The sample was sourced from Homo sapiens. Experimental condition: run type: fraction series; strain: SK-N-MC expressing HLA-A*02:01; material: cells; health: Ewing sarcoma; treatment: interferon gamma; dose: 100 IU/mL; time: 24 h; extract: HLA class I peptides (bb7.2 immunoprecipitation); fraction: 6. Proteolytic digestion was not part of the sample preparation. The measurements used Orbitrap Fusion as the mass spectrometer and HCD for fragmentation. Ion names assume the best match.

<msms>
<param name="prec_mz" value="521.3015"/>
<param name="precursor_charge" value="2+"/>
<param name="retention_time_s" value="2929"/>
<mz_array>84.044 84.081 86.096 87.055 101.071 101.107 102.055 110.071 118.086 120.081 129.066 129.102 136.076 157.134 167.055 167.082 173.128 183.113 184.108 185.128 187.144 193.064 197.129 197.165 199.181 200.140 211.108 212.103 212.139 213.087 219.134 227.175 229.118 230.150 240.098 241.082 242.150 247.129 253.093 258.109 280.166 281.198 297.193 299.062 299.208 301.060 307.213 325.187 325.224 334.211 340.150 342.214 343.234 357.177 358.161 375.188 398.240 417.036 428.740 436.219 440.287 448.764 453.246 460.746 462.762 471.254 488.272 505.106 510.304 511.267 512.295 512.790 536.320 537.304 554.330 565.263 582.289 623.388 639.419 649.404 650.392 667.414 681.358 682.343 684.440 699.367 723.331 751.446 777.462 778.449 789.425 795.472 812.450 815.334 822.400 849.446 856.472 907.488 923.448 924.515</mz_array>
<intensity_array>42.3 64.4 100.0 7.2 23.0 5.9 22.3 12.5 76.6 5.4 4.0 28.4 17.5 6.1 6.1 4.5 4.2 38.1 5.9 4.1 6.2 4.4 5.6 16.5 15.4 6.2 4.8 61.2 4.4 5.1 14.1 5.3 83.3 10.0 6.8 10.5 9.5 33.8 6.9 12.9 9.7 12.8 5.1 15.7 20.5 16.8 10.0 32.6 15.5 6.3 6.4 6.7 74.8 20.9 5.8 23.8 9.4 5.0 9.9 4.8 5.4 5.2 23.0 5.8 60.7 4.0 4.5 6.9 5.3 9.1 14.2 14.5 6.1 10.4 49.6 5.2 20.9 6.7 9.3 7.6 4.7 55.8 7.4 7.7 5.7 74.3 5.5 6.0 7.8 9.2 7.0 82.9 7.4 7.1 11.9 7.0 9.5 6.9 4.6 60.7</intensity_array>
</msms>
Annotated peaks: 84.044 = immonium E-H2O | 84.081 = immonium K-NH3 | 86.096 = immonium L/I | 87.055 = immonium N | 101.071 = immonium Q | 101.107 = a1 | 102.055 = immonium E | 118.086 = y1 | 184.108 = int PN-CO | 212.103 = int PN | 212.139 = b2-H2O | 229.118 = y2-H2O | 230.150 = b2 | 240.098 = int QE-H2O | 242.150 = int IQ | 247.129 = y2 | 258.109 = int QE | 325.187 = int LPN | 325.224 = b3-H2O | 334.211 = b6^2 | 343.234 = b3 | 357.177 = y3-H2O | 358.161 = y3-NH3 | 375.188 = y3 | 398.240 = b7^2 | 440.287 = b4 | 453.246 = int PNIQ | 462.762 = b8^2 | 488.272 = y4 | 512.295 = p-H2O^2 | 512.790 = p-NH3^2 | 536.320 = b5-H2O | 537.304 = b5-NH3 | 554.330 = b5 | 582.289 = int PNIQE | 639.419 = a6 | 649.404 = b6-H2O | 650.392 = b6-NH3 | 667.414 = b6 | 681.358 = y6-H2O | 682.343 = y6-NH3 | 699.367 = y6 | 777.462 = b7-H2O | 778.449 = b7-NH3 | 795.472 = b7 | 812.450 = y7 | 907.488 = b8-NH3 | 924.515 = b8
Top hit: KTLPNIQEV (0.99)
Modifications: none
Formula: C46H80N12O15
Monoisotopic mass: 1040.5866 Da
Backbone bonds with an ion: 7 of 8
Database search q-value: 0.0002
Protein match: Myotubularin-related protein 10 (MTMR10, Q9NXD2)
Residues: 334-342
Observed mass: 1040.588 Da